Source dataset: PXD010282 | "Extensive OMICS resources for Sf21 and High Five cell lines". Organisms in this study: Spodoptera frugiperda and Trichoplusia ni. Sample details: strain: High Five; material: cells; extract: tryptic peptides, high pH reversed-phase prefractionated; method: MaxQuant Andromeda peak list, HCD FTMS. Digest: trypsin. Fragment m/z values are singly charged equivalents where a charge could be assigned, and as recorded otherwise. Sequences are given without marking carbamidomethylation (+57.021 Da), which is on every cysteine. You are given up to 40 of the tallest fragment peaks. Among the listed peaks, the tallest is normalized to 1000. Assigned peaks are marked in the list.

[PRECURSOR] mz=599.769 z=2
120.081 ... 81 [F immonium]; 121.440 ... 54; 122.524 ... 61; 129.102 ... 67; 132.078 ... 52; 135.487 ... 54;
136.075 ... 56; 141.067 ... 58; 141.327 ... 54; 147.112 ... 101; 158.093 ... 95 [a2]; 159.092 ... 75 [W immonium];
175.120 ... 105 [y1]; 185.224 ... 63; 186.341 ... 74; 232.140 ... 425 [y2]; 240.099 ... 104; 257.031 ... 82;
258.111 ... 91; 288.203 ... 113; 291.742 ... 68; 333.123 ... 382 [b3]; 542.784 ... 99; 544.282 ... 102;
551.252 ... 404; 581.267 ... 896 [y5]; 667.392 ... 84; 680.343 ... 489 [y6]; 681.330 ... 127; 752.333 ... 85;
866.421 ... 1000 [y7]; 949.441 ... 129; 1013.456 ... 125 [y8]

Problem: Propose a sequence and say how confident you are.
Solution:
1) NAM[Oxidation]WVSFDGR 99%